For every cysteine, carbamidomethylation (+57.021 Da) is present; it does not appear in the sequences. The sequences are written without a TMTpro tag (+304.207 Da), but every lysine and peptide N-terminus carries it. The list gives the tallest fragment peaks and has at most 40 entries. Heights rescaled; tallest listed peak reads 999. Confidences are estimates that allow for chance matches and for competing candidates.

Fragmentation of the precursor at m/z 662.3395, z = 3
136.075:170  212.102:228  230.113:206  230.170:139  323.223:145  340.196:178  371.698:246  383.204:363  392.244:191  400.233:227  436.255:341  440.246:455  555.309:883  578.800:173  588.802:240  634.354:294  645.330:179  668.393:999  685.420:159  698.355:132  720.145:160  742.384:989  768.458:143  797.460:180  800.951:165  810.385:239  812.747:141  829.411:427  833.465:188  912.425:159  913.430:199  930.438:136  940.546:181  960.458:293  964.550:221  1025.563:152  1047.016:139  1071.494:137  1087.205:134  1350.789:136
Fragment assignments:
y3 400.233
y6 645.330
y7 742.384
y7^2 371.698
y8 829.411
y9 960.458
b1 392.244
b2 555.309
b3 668.393
b6 1025.563
y3-NH3 383.204
y10-NH3 1071.494
int. QT-H2O 212.102
int. QT 230.113
imm(Y) 136.075
Peptide: SYLQTQMSPGSTPQR
Probability: 0.99
Modified residues: only the fixed ones
Molecular formula: C78[13C]7H138N22[15N]2O28S
Theoretical neutral mass: 1984.0009 Da
Precursor error: -2.1 ppm
Bond coverage: 8 of 14
Organism: Homo sapiens
Precursor neutral mass: 1983.997 Da
Residues whose order the peaks leave open: Q4-Q6, G10-T12, P13-R15

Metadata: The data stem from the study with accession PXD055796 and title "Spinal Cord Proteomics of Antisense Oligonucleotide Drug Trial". The sample was taken from Homo sapiens. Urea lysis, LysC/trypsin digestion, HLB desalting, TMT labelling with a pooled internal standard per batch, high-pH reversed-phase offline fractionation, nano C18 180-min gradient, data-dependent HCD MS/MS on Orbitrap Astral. Experimental condition: run type: fraction series; material: spinal cord tissue; extract: high-pH reversed-phase peptide fraction; fraction: 86. The proteins underwent trypsin digestion. Acquisition: HCD on Orbitrap Astral.